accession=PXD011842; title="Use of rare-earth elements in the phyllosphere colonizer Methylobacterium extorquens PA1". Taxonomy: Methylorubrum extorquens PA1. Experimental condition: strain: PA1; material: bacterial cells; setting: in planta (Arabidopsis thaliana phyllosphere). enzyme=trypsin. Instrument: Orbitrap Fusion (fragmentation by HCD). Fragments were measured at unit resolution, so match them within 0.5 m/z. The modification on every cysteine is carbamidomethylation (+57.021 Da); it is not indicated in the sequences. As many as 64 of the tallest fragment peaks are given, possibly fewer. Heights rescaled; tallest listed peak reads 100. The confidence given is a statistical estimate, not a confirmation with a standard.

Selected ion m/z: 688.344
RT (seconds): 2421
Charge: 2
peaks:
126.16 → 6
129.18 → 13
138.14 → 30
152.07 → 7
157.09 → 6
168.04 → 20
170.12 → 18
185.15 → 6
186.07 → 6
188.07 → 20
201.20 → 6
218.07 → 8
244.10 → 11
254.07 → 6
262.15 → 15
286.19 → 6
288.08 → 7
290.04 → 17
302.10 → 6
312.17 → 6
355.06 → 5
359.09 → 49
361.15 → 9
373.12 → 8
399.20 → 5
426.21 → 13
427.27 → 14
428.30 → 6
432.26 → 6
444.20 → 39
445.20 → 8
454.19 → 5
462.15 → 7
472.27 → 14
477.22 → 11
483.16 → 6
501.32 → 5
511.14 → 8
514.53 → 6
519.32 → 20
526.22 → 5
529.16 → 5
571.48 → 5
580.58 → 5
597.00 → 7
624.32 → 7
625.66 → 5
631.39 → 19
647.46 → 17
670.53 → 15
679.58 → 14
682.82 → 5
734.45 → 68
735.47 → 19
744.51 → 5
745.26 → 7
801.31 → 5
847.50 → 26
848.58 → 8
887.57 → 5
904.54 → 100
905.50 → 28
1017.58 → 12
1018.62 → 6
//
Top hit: AGDDIGLSQSAVSR, confident
Bond coverage: 11 of 13; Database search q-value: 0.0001; Residues whose order the peaks leave open: A1-G2, S13-R14
Fragment annotation:
b2: 129.18
y1-H2O: 157.09
b3: 244.10
y2: 262.15
b4: 359.09
y3: 361.15
y4: 432.26
a5: 444.20
b5-H2O: 454.19
b5: 472.27
b6-H2O: 511.14
y5: 519.32
b6: 529.16
y6: 647.46
precursor-H2O 2+: 679.58
y7: 734.45
y7 iso1: 735.47
y8: 847.50
y8 iso1: 848.58
y9-NH3: 887.57
y9: 904.54
y9 iso1: 905.50
y10: 1017.58
y10 iso1: 1018.62